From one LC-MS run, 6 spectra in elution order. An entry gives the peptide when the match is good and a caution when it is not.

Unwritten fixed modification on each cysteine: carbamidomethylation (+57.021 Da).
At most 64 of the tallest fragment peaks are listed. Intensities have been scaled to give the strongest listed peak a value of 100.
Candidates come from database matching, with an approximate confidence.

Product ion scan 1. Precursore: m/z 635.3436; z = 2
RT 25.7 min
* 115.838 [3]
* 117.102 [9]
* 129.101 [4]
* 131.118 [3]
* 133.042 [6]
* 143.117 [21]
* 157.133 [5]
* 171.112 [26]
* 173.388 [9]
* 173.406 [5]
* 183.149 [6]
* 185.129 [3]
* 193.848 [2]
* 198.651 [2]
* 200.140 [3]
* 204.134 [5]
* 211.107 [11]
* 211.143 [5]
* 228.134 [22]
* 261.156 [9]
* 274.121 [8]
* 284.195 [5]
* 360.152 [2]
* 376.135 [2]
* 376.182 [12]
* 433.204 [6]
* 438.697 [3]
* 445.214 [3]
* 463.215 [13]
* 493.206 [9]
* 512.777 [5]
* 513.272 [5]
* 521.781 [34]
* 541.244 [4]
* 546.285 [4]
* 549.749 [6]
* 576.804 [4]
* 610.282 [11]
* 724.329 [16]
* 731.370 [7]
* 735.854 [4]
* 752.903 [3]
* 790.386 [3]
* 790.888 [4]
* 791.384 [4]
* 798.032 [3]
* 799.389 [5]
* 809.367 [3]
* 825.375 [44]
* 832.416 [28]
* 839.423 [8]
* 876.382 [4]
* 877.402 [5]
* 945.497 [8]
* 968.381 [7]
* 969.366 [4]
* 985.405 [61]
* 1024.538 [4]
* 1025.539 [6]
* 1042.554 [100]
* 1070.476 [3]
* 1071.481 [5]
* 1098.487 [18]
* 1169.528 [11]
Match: VQPLTNALNDGK (confidence 99%)
Mass error: +0.1 ppm
Organism: Ferrimicrobium acidiphilum
Residues the ladder does not order: V1-Q2, N6-A7, N9-D10, G11-K12
Fragment annotation:
* 115.838 [3] <unknown>
* 117.102 [9] <unknown>
* 129.101 [4] <y1-H2O+>
* 131.118 [3] <unknown>
* 133.042 [6] <unknown>
* 143.117 [21] <unknown>
* 157.133 [5] <unknown>
* 171.112 [26] <unknown>
* 173.388 [9] <unknown>
* 173.406 [5] <unknown>
* 183.149 [6] <unknown>
* 185.129 [3] <unknown>
* 193.848 [2] <unknown>
* 198.651 [2] <unknown>
* 200.140 [3] <a2+>
* 204.134 [5] <y2+>
* 211.107 [11] <b2-NH3+>
* 211.143 [5] <unknown>
* 228.134 [22] <b2+>
* 261.156 [9] <unknown>
* 274.121 [8] <unknown>
* 284.195 [5] <unknown>
* 360.152 [2] <unknown>
* 376.135 [2] <unknown>
* 376.182 [12] <unknown>
* 433.204 [6] <y4+>
* 438.697 [3] <unknown>
* 445.214 [3] <unknown>
* 463.215 [13] <unknown>
* 493.206 [9] <unknown>
* 512.777 [5] <y10-H2O++>
* 513.272 [5] <y10-NH3++>
* 521.781 [34] <y10++>
* 541.244 [4] <unknown>
* 546.285 [4] <y5+>
* 549.749 [6] <unknown>
* 576.804 [4] <y11-H2O++>
* 610.282 [11] <unknown>
* 724.329 [16] <unknown>
* 731.370 [7] <y7+>
* 735.854 [4] <unknown>
* 752.903 [3] <unknown>
* 790.386 [3] <unknown>
* 790.888 [4] <unknown>
* 791.384 [4] <unknown>
* 798.032 [3] <unknown>
* 799.389 [5] <unknown>
* 809.367 [3] <unknown>
* 825.375 [44] <unknown>
* 832.416 [28] <y8+>
* 839.423 [8] <unknown>
* 876.382 [4] <unknown>
* 877.402 [5] <unknown>
* 945.497 [8] <y9+>
* 968.381 [7] <unknown>
* 969.366 [4] <unknown>
* 985.405 [61] <unknown>
* 1024.538 [4] <y10-H2O+>
* 1025.539 [6] <y10-NH3+>
* 1042.554 [100] <y10+>
* 1070.476 [3] <unknown>
* 1071.481 [5] <unknown>
* 1098.487 [18] <unknown>
* 1169.528 [11] <unknown>

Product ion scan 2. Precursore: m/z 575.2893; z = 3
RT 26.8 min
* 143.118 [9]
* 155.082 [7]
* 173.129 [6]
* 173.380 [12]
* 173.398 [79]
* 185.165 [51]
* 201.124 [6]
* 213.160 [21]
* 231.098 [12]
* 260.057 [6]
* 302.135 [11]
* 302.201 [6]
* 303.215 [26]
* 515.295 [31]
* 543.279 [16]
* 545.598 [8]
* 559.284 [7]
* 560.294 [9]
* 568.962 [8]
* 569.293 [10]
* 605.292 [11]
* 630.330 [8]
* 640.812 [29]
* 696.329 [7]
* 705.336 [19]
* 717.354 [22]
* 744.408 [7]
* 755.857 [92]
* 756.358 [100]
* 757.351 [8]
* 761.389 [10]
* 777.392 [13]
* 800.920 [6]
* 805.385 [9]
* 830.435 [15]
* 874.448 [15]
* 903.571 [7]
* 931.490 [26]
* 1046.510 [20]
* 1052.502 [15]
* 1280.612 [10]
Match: LVTEAYDTLSDPDKR picked at isotope +1 (confidence 99%)
Organism: Ferrimicrobium acidiphilum
Residues the ladder does not order: S10-D11, P12-D13, K14-R15
Fragment annotation:
* 143.118 [9] <unknown>
* 155.082 [7] <unknown>
* 173.129 [6] <internal-VT-CO>
* 173.380 [12] <unknown>
* 173.398 [79] <unknown>
* 185.165 [51] <a2+>
* 201.124 [6] <internal-VT>
* 213.160 [21] <b2+>
* 231.098 [12] <internal-TE>
* 260.057 [6] <unknown>
* 302.135 [11] <internal-TEA>
* 302.201 [6] <unknown>
* 303.215 [26] <y2+>
* 515.295 [31] <y4+>
* 543.279 [16] <unknown>
* 545.598 [8] <unknown>
* 559.284 [7] <unknown>
* 560.294 [9] <unknown>
* 568.962 [8] <unknown>
* 569.293 [10] <unknown>
* 605.292 [11] <y10++>
* 630.330 [8] <unknown>
* 640.812 [29] <y11++>
* 696.329 [7] <y12-H2O++>
* 705.336 [19] <y12++>
* 717.354 [22] <y6+>
* 744.408 [7] <unknown>
* 755.857 [92] <y13++>
* 756.358 [100] <y13++ isotope>
* 757.351 [8] <unknown>
* 761.389 [10] <unknown>
* 777.392 [13] <unknown>
* 800.920 [6] <unknown>
* 805.385 [9] <y14++>
* 830.435 [15] <y7+>
* 874.448 [15] <unknown>
* 903.571 [7] <unknown>
* 931.490 [26] <y8+>
* 1046.510 [20] <y9+>
* 1052.502 [15] <unknown>
* 1280.612 [10] <y11+>

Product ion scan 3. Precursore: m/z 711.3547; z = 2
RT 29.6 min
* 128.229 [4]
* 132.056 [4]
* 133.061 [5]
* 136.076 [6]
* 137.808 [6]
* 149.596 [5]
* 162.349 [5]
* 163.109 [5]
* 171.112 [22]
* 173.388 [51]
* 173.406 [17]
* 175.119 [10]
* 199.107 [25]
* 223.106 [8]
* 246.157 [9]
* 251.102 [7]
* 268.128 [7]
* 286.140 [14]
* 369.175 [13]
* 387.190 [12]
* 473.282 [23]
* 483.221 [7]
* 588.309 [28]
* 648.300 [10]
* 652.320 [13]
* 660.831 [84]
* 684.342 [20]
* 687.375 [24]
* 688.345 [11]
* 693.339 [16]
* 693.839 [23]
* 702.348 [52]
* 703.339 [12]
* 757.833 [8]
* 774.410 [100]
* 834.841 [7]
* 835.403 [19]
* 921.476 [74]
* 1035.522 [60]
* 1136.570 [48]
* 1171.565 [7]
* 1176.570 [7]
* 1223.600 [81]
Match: TPSTNFSVDNLAR (confidence 99%)
Mass error: +0.1 ppm
Organism: Ferrimicrobium acidiphilum
Residues the ladder does not order: N10-L11
Fragment annotation:
* 128.229 [4] <unknown>
* 132.056 [4] <unknown>
* 133.061 [5] <unknown>
* 136.076 [6] <unknown>
* 137.808 [6] <unknown>
* 149.596 [5] <unknown>
* 162.349 [5] <unknown>
* 163.109 [5] <unknown>
* 171.112 [22] <a2+>
* 173.388 [51] <unknown>
* 173.406 [17] <unknown>
* 175.119 [10] <y1+>
* 199.107 [25] <b2+>
* 223.106 [8] <unknown>
* 246.157 [9] <y2+>
* 251.102 [7] <unknown>
* 268.128 [7] <b3-H2O+>
* 286.140 [14] <b3+>
* 369.175 [13] <b4-H2O+>
* 387.190 [12] <b4+>
* 473.282 [23] <y4+>
* 483.221 [7] <b5-H2O+>
* 588.309 [28] <y5+>
* 648.300 [10] <b6+>
* 652.320 [13] <y12-NH3++>
* 660.831 [84] <y12++>
* 684.342 [20] <unknown>
* 687.375 [24] <y6+>
* 688.345 [11] <unknown>
* 693.339 [16] <unknown>
* 693.839 [23] <unknown>
* 702.348 [52] <precursor-H2O++>
* 703.339 [12] <unknown>
* 757.833 [8] <unknown>
* 774.410 [100] <y7+>
* 834.841 [7] <unknown>
* 835.403 [19] <unknown>
* 921.476 [74] <y8+>
* 1035.522 [60] <y9+>
* 1136.570 [48] <y10+>
* 1171.565 [7] <unknown>
* 1176.570 [7] <unknown>
* 1223.600 [81] <y11+>

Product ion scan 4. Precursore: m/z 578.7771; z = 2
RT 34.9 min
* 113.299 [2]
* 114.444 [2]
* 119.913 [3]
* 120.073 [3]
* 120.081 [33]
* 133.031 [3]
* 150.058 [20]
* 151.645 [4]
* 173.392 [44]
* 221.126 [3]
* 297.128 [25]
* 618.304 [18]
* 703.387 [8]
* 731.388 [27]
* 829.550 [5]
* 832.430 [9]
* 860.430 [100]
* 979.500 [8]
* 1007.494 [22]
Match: RFEGGAIEFM (confidence 85%)
Mass error: +1.2 ppm
Organism: Ferrimicrobium acidiphilum
Residues the ladder does not order: R1-A6
Fragment annotation:
* 113.299 [2] <unknown>
* 114.444 [2] <unknown>
* 119.913 [3] <unknown>
* 120.073 [3] <unknown>
* 120.081 [33] <immonium F>
* 133.031 [3] <unknown>
* 150.058 [20] <y1+>
* 151.645 [4] <unknown>
* 173.392 [44] <unknown>
* 221.126 [3] <unknown>
* 297.128 [25] <y2+>
* 618.304 [18] <b6+>
* 703.387 [8] <a7+>
* 731.388 [27] <b7+>
* 829.550 [5] <unknown>
* 832.430 [9] <a8+>
* 860.430 [100] <b8+>
* 979.500 [8] <a9+>
* 1007.494 [22] <b9+>

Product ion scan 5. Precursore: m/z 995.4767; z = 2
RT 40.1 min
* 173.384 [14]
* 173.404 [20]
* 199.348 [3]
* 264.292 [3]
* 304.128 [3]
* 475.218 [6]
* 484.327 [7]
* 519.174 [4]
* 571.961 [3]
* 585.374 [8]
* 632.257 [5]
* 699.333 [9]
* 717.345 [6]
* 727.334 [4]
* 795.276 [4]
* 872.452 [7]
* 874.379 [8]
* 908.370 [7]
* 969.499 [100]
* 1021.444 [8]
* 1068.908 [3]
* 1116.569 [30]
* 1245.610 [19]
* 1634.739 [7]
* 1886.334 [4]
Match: ELLN(-nh3)EYEFPGDDTPIVR (confidence 35%)
Fragment annotation:
* 173.384 [14] <unknown>
* 173.404 [20] <unknown>
* 199.348 [3] <unknown>
* 264.292 [3] <unknown>
* 304.128 [3] <unknown>
* 475.218 [6] <unknown>
* 484.327 [7] <y4+>
* 519.174 [4] <internal-N(-nh3)EYE>
* 571.961 [3] <unknown>
* 585.374 [8] <y5+>
* 632.257 [5] <unknown>
* 699.333 [9] <unknown>
* 717.345 [6] <unknown>
* 727.334 [4] <b6-H2O+>
* 795.276 [4] <unknown>
* 872.452 [7] <y8+>
* 874.379 [8] <b7+>
* 908.370 [7] <unknown>
* 969.499 [100] <y9+>
* 1021.444 [8] <b8+>
* 1068.908 [3] <unknown>
* 1116.569 [30] <y10+>
* 1245.610 [19] <y11+>
* 1634.739 [7] <y14+>
* 1886.334 [4] <unknown>

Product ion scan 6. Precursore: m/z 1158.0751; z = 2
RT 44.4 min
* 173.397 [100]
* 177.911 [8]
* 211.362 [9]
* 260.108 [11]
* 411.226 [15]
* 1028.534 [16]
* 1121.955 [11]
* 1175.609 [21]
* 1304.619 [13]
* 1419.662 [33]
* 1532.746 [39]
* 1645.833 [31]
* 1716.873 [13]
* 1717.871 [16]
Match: MQPELAILDETDSGLDIDALR (confidence 90%)
Mass error: -0.3 ppm
Organism: Ferrimicrobium acidiphilum
Residues the ladder does not order: M1-Q2, P3-L5, D9-E10, T11-R21
Fragment annotation:
* 173.397 [100] <unknown>
* 177.911 [8] <unknown>
* 211.362 [9] <unknown>
* 260.108 [11] <b2+>
* 411.226 [15] <internal-PELA>
* 1028.534 [16] <y19++>
* 1121.955 [11] <unknown>
* 1175.609 [21] <y11+>
* 1304.619 [13] <unknown>
* 1419.662 [33] <y13+>
* 1532.746 [39] <y14+>
* 1645.833 [31] <y15+>
* 1716.873 [13] <y16+>
* 1717.871 [16] <y16+ isotope>

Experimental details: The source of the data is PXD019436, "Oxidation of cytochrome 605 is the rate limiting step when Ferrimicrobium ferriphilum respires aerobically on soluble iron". The biological source of the sample is Ferrimicrobium acidiphilum DSM 19497. Conditions of this sample: run type: fraction series; strain: DSM 19497; material: cells; fraction: basic reverse phase fraction 08. Proteins were proteolysed with trypsin. Note that the data were acquired on Orbitrap Fusion with HCD fragmentation.